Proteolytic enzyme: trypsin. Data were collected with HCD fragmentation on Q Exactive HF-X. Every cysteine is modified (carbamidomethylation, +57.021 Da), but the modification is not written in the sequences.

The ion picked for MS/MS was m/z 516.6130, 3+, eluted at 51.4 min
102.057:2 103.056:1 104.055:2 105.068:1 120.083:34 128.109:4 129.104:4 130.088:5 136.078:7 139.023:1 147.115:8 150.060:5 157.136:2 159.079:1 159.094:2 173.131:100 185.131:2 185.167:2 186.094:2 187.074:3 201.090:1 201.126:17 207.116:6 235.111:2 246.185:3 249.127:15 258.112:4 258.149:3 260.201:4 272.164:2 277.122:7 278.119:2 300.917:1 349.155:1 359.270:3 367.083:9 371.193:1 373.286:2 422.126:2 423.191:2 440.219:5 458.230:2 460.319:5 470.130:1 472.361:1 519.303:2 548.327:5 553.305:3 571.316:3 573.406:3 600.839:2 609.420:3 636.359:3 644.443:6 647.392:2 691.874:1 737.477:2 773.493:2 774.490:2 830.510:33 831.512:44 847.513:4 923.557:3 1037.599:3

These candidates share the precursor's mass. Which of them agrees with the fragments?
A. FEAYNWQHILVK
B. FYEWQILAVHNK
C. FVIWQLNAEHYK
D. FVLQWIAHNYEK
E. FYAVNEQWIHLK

A, i.e. FEAYNWQHILVK.

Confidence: 0.99
Matched peaks: immonium E = 102.057, immonium F = 120.083, y1-H2O = 129.104, y1-NH3 = 130.088, immonium Y = 136.078, y1 = 147.115, immonium W = 159.094, y2 = 246.185, a2 = 249.127, b2 = 277.122, internal AYN = 349.155, y3 = 359.270, y4 = 472.361, y8++ = 519.303, y9++ = 600.839, y5 = 609.420, y10++ = 636.359, y11-H2O++ = 691.874, y6 = 737.477, y7 = 923.557, y8 = 1037.599
Probably co-isolated: SIGEAISILK, 2+, precursor 515.82. Ions: b2 = 201.126, b3 = 258.149, y2 = 260.201, y3 = 373.286, b5 = 458.230, y4 = 460.319, b6 = 571.316, y5 = 573.406, y6 = 644.443, y7 = 773.493, y8 = 830.510